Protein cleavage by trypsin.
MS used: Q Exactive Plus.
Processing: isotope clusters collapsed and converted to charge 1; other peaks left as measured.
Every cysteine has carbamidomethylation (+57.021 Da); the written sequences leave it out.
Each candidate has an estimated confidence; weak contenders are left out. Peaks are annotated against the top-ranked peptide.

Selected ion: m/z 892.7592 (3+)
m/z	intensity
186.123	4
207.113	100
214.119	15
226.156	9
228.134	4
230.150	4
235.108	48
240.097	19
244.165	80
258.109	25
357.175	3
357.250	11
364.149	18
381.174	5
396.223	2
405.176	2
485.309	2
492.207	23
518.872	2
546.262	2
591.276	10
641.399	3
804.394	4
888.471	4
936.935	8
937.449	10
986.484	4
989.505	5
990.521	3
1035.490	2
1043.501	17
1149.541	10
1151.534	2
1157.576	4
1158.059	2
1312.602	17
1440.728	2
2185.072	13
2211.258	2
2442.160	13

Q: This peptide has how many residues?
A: 23 residues long.

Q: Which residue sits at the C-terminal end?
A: K, lysine.

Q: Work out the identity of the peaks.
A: y2 at 244.165, y3 at 357.250, y4 at 485.309, y6 at 641.399, y8 at 888.471, y9 at 989.505, y10 at 1149.541, y11 at 1312.602, y16^2 at 936.935, y17^2 at 986.484, y18^2 at 1043.501, y19 at 2185.072, y21 at 2442.160, b2 at 235.108, b3 at 364.149, b4 at 492.207, b5 at 591.276, b7 at 804.394, y2-H2O at 226.156, a2 at 207.113, int(VN-CO) at 186.123, int(VN) at 214.119, int(QV) at 228.134, int(TK) at 230.150, int(EQ-H2O) at 240.097, int(EQ) at 258.109, int(EQV) at 357.175, int(FEQ) at 405.176

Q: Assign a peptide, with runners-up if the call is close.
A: SFEQVNVTTETKYCTSCGVQIPK
ID confidence: confident, 99%